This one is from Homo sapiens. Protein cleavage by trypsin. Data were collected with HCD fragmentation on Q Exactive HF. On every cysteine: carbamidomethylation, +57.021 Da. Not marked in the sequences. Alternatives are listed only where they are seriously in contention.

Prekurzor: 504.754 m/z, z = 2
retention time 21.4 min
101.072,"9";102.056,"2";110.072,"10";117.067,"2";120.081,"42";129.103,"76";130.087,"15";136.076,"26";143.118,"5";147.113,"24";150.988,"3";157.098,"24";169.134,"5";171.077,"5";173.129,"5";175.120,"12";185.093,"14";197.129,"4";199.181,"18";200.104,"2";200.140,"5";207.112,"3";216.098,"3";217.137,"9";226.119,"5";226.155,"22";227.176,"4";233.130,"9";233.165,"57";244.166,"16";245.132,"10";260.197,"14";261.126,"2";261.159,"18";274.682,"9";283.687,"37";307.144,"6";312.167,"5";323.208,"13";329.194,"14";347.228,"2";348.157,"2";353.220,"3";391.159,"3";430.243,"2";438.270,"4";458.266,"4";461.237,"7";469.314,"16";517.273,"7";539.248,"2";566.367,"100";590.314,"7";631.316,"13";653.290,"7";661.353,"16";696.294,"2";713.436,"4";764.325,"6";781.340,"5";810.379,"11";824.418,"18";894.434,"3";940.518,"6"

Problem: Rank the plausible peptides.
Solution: SPYADQSIK
Match confidence: confident, 99%

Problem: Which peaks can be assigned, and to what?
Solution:
m/z 147.113: y1
m/z 260.197: y2
m/z 347.228: y3
m/z 590.314: y5
m/z 661.353: y6
m/z 824.418: y7
m/z 461.237: y8++
m/z 185.093: b2
m/z 348.157: b3
m/z 129.103: y1-H2O
m/z 130.087: y1-NH3
m/z 458.266: y4-NH3
m/z 157.098: a2
m/z 101.072: imm Q
m/z 136.076: imm Y

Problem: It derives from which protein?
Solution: Angiotensin-converting enzyme 2 (ACE2, Q9BYF1), residues 611 to 619.

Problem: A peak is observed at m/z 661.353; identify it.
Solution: The peak at m/z 661.353 is the ion y6, which here means the last 6 residues (ADQSIK), charge 1+.